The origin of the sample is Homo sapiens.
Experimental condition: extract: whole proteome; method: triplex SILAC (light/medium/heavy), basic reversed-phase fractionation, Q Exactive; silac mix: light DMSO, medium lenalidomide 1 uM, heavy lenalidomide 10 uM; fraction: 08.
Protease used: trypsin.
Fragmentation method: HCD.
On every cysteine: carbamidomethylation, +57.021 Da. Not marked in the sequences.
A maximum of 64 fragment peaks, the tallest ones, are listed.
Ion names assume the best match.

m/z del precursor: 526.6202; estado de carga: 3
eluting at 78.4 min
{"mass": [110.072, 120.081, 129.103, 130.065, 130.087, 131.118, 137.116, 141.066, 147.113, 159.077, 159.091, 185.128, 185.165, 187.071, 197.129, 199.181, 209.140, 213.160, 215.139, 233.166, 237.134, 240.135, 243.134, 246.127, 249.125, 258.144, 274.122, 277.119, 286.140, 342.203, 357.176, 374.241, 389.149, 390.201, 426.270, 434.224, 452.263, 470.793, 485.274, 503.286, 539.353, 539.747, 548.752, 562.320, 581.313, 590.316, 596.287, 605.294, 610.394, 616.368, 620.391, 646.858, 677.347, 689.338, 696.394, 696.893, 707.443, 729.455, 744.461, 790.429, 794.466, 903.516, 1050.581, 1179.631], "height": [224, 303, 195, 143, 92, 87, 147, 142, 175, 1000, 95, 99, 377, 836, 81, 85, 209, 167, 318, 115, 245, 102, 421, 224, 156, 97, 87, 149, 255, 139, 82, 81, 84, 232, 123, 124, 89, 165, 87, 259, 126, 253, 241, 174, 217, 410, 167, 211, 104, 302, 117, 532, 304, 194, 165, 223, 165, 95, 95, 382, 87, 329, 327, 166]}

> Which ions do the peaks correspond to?
y_1 +K	147.113
y_4 +SAE	434.224
y_5 +K	562.320
y_6 +D	677.347
y_7 +L	790.429
y_8 +L	903.516
y_8++	452.263
y_9 +F	1050.581
y_10 +E	1179.631
y_10++	590.316
y_11++ +I	646.858
y_12++ +V	696.394
b_2 +DA	187.071
b_3 +V	286.140
y_1-H2O	129.103
y_1-NH3	130.087
y_10-H2O++	581.313
a_2	159.077
a_3	258.144
internal VI-CO	185.165
internal VI	213.160
internal IE-CO	215.139
internal IE	243.134
internal EF-CO	249.125
internal EF	277.119
internal VIE	342.203
internal FLL	374.241
internal IEF	390.201
internal IEFL	503.286
imm(F)	120.081
y_12++ M+1	696.893

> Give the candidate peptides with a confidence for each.
DAVIEFLLDKSAEK
Posterior probability: 99%

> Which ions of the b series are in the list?
b2 and b3.